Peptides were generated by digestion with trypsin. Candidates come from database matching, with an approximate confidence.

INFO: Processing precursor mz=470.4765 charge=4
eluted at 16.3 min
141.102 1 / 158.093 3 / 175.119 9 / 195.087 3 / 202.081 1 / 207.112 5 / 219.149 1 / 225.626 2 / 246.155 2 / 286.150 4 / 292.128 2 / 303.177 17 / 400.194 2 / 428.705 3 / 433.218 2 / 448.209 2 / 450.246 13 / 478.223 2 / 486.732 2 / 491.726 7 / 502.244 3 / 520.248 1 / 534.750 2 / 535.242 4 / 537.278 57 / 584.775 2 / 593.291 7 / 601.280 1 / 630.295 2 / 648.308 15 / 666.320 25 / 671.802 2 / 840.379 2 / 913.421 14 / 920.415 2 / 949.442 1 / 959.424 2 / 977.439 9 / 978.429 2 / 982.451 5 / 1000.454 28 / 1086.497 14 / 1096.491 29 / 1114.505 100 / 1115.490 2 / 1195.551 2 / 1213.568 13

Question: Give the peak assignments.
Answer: [(175.119, "y1"), (246.155, "y2"), (303.177, "y3"), (450.246, "y4"), (225.626, "y4^2"), (537.278, "y5"), (666.320, "y6"), (195.087, "b2"), (601.280, "b5"), (400.194, "b7^2"), (428.705, "b8^2"), (913.421, "b9"), (1000.454, "b10"), (1114.505, "b11"), (1213.568, "b12"), (671.802, "b13^2"), (448.209, "b13^3"), (158.093, "y1-17"), (286.150, "y3-17"), (433.218, "y4-17"), (520.248, "y5-17"), (648.308, "y6-18"), (949.442, "y9-17"), (982.451, "b10-18"), (491.726, "b10-18^2"), (1096.491, "b11-18"), (1195.551, "b12-18"), (202.081, "SN internal"), (292.128, "SFG internal")]

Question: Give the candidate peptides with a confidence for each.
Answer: HGSRYPTGGSNVESFGAR - 99%